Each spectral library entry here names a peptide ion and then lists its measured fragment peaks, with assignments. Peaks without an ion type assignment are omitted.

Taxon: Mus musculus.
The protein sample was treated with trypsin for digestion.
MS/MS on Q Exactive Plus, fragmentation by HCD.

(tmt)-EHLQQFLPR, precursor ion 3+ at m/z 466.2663
101.071 15 imm. Q
110.071 28 imm. H
120.081 16 imm. F
158.092 5 y1-NH3
175.118 21 y1
230.169 28 tag ion
248.638 21 b2 2+
255.144 39 y2-NH3
272.171 33 y2
331.216 12 a1
359.211 58 b1
369.210 16 b4 2+
385.255 11 y3
433.238 8 b5 2+
468.275 23 a2
496.270 100 b2
532.322 23 y4
581.357 7 a3
609.354 20 b3
643.353 7 y5-NH3
660.380 23 y5
737.411 6 b4
771.412 14 y6-NH3
788.438 11 y6
Reliability: very high, 99%

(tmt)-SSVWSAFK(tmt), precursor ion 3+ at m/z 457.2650
120.081 100 imm. F
159.091 52 imm. W
230.169 37 tag ion
317.201 9 b1
376.239 9 a2
376.274 68 y1
386.222 4 b2-H2O
404.233 36 b2
475.306 27 a3
485.291 4 b3-H2O
503.301 39 b3
523.342 46 y2
594.379 24 y3
681.410 13 y4
689.378 8 b4
758.399 11 b5-H2O
Reliability: very high, 99%

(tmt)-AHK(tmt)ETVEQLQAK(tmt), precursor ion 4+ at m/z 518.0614
101.071 24 imm. Q
102.055 7 imm. E
110.071 9 imm. H
219.636 13 b2 2+
230.169 57 tag ion
301.206 11 b1
308.859 15 b4 3+
342.541 31 b5 3+
376.274 67 y1
398.264 14 b3 2+
418.579 23 b7 3+
447.311 100 y2
461.265 9 b8 3+
462.785 34 b4 2+
504.304 22 b5-H2O 2+
513.309 65 b5 2+
558.342 35 y3-NH3
562.843 44 b6 2+
575.369 56 y3
627.364 79 b7 2+
688.452 11 y4
691.393 60 b8 2+
Reliability: very high, 99%

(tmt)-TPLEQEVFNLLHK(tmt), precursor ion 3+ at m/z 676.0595
101.071 10 imm. Q
102.055 21 imm. E
110.071 35 imm. H
120.081 58 imm. F
200.139 8 int(NL-CO)
228.133 6 int(NL)
230.169 79 tag ion
240.097 11 int(EQ-H2O)
257.170 57 y2 2+
258.108 23 int(EQ)
262.118 18 int(FN)
303.222 10 a1
313.712 9 y3 2+
331.217 35 b1
340.186 5 int(PLE)
375.201 7 int(FNL)
376.274 100 y1
513.332 100 y2
541.353 38 b3
626.417 36 y3
670.395 48 b4
739.500 10 y4
798.452 27 b5
853.542 9 y5
899.500 8 a6
927.494 56 b6
1000.612 8 y6
1026.562 21 b7
1287.672 7 b9
Reliability: very high, 99%

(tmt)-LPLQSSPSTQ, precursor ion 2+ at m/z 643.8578
101.071 13 imm. Q
147.076 58 y1
157.097 10 int(SP-CO)
167.081 19 int(SP-H2O)
185.091 14 int(SP)
230.113 25 y2-H2O
230.169 100 tag ion
231.097 9 y2-NH3
248.123 42 y2
268.128 21 int(PST-H2O)
286.138 7 int(PST)
315.258 28 a1
339.201 11 int(PLQ)
343.253 88 b1
432.207 26 y4
440.306 8 b2
553.389 36 b3
681.447 28 b4
750.468 10 b5-H2O
768.478 24 b5
827.516 13 a6
837.500 12 b6-H2O
855.510 28 b6
Reliability: very high, 99%